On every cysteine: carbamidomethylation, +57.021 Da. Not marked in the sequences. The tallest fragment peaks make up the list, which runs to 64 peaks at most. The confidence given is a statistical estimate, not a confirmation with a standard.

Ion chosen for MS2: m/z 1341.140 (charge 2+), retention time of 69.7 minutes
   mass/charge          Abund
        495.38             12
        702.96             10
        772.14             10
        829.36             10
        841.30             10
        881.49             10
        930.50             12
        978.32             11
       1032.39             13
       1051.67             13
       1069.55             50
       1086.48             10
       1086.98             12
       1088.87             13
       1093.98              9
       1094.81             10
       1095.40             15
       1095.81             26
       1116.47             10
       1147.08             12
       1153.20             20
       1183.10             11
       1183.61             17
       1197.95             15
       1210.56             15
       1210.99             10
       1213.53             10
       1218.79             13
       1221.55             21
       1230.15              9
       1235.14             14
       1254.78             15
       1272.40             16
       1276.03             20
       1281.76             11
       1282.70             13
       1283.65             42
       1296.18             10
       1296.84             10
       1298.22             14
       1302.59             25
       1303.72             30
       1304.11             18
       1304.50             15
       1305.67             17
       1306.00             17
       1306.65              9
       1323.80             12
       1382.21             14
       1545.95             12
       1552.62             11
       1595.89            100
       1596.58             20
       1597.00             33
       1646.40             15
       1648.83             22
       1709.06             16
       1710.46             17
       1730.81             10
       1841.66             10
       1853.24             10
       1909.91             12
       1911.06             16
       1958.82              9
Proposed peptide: NMAGGNLNGSGLPSNSDPFGSLVGFGSK
How sure: probable, 90%
Formula: C114H177N33O40S | Monoisotopic mass: 2680.2551 Da | Intensity explained: 25% | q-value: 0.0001 | Order taken from the database: N1-M2, G4-N8, S10-G11, S14-S16, P18-V23, G24-K28
Peak identities: 495.38 = y5, 1095.81 = y11, 1210.56 = y12, 1595.89 = y16, 1709.06 = y17, 1909.91 = y20, 1183.10 = y25++, 1218.79 = y26++, 829.36 = b9, 1086.48 = b12, 1183.61 = b13, 1911.06 = y20 isotope

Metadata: The material is from Arabidopsis thaliana. Conditions of this sample: strain: Col-0; material: seedlings; time: 12 days growth; extract: Strep-Tactin affinity purification of TST-AGO1 complexes. Protease used: trypsin. MS/MS on Orbitrap Fusion, fragmentation by CID. The fragment scans are low resolution (about ±0.5 m/z).